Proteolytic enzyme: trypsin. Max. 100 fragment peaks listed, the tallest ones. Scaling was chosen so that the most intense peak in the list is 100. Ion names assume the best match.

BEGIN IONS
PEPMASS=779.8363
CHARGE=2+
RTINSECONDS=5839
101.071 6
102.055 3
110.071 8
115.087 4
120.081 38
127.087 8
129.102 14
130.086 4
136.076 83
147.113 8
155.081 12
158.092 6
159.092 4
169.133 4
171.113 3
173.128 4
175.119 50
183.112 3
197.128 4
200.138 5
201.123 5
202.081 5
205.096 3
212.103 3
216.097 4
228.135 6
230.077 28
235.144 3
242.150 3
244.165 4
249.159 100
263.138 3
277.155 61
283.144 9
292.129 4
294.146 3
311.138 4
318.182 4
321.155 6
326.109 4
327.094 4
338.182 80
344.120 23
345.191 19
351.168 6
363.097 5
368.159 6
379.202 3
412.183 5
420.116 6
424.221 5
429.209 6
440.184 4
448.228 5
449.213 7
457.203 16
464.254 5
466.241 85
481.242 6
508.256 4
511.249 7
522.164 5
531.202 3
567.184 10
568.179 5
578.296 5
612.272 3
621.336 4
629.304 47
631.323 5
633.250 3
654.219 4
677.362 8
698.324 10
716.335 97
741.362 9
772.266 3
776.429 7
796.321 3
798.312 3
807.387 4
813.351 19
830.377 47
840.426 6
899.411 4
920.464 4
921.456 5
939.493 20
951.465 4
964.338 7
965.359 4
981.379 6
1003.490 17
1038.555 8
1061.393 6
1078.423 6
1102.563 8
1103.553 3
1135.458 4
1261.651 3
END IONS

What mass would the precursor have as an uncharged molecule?
Result 1557.658 Da; calc: (m/z − 1.00728) × 2.

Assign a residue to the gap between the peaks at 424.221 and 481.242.
The two peaks differ by 57.021; this matches glycine (G), residue mass 57.021.

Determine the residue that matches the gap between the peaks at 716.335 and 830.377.
The gap equals 114.042 and corresponds to asparagine (N), which has a residue mass of 114.043.

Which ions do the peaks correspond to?
- y(1), 175.119
- y(2), 338.182
- y(3), 466.241
- y(4), 629.304
- y(5), 716.335
- y(6), 830.377
- y(7), 981.379
- y(8), 1078.423
- b(2), 277.155
- b(3), 424.221
- b(4), 481.242
- b(5), 578.296
- y(1)-NH3, 158.092
- y(2)-NH3, 321.155
- y(3)-H2O, 448.228
- y(3)-NH3, 449.213
- y(4)-NH3, 612.272
- y(5)-H2O, 698.324
- y(6)-NH3, 813.351
- y(7)-NH3, 964.338
- y(8)-NH3, 1061.393
- y(8)-NH3++, 531.202
- y(10)-NH3++, 633.250
- a(2), 249.159
- internal GP-CO, 127.087
- internal GP, 155.081
- internal NS, 202.081
- internal FG, 205.096
- internal YF-CO, 283.144
- internal YQ, 292.129
- internal YF, 311.138
- internal PC(triox)N, 363.097
- internal YFG, 368.159
- internal GPC(triox)N, 420.116
- immonium Q, 101.071
- immonium F, 120.081
- immonium Y, 136.076

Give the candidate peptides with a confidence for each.
LYFGPC(triox)NSYQYR [strong]